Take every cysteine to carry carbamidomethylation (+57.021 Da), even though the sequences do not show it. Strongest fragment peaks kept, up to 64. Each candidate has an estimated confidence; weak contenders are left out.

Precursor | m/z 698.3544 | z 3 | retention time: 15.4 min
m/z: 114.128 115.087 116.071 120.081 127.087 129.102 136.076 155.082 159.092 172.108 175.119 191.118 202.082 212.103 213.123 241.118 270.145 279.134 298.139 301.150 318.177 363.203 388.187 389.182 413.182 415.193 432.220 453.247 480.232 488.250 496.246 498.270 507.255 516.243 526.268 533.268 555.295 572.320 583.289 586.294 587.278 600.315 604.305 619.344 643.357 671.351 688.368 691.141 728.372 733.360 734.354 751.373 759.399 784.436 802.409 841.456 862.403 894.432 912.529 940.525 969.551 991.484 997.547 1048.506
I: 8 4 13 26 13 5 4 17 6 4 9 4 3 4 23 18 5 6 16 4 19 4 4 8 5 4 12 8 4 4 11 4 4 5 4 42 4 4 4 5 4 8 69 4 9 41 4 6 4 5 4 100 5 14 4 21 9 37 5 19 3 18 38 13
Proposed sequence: unknown
Measured neutral mass: 2092.041 Da

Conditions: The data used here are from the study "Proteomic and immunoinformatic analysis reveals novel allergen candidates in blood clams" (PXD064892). The enzyme used for digestion was trypsin. Instrument for these spectra: Orbitrap Exploris 240.